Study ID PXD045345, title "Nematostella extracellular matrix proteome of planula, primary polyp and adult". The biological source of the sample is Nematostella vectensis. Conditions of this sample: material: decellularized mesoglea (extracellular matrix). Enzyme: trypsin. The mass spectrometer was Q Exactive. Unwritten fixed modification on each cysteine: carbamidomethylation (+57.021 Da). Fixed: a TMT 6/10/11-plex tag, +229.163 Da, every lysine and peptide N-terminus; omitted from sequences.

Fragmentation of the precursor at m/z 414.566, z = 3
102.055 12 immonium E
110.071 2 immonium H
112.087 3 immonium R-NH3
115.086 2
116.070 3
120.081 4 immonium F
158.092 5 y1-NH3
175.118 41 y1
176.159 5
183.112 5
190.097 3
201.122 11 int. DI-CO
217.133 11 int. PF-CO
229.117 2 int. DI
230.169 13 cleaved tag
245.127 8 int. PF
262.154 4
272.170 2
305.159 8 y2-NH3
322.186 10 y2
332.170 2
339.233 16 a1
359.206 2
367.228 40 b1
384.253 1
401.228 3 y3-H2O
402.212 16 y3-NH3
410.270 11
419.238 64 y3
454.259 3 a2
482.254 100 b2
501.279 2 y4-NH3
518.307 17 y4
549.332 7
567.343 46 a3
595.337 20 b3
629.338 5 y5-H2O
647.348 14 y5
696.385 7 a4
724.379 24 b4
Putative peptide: HDIEVPFR, 99%
Modifications: only the fixed ones | Monoisotopic mass: 1240.6767 Da | From protein: Uncharacterized protein (NEMVEDRAFT_v1g238064, A7RGF1) | Organism: Nematostella vectensis | Specificity: one end was not made by the enzyme